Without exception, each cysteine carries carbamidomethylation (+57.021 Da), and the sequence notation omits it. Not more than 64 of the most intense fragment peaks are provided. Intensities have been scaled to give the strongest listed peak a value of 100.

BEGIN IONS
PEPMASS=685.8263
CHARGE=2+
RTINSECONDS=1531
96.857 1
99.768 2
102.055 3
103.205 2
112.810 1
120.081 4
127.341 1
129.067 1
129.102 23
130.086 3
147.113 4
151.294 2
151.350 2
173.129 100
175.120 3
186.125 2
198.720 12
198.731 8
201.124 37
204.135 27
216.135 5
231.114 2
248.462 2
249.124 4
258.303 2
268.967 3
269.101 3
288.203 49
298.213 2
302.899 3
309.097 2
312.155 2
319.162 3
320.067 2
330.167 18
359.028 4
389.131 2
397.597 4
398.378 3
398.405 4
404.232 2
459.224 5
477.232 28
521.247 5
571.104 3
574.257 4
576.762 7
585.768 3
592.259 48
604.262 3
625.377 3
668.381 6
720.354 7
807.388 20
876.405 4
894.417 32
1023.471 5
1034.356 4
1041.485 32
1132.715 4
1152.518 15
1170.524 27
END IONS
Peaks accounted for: 147.113: y1; 204.135: y2; 319.162: y3; 592.259: y6; 720.354: y7; 807.388: y8; 1041.485: y10; 521.247: y10²⁺; 1170.524: y11; 585.768: y11²⁺; 201.124: b2; 330.167: b3; 477.232: b4; 894.417: b8; 129.102: y1-H2O; 130.086: y1-NH3; 186.125: y2-H2O; 1023.471: y10-H2O; 1152.518: y11-H2O; 576.762: y11-H2O²⁺; 312.155: b3-H2O; 459.224: b4-H2O; 876.405: b8-H2O; 604.262: b12-NH3²⁺; 173.129: a2; 216.135: internal SK; 389.131: internal DGTD; 102.055: Imm-E; 120.081: Imm-F
Proposed peptide: SIEFSSKDGTDGK
Reliability: high, 99%
Lower-ranked matches: none
PTMs: none
Calculated mass: 1369.6361 Da
Error: +1.4 ppm
Matched intensity: 76%
Bonds covered: 10 of 12
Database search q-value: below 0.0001
Protein match: Pyridine nucleotide-disulfide oxidoreductase (FUT82_17000, A0A0B7GSM5)
Position in protein: 89-101
Residues the ladder does not order: S1-I2, G9-T10

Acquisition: Recorded for this sample: organism: Treponema phagedenis; material: cell pellet. Digestion was done with trypsin. Source instrument: Q Exactive.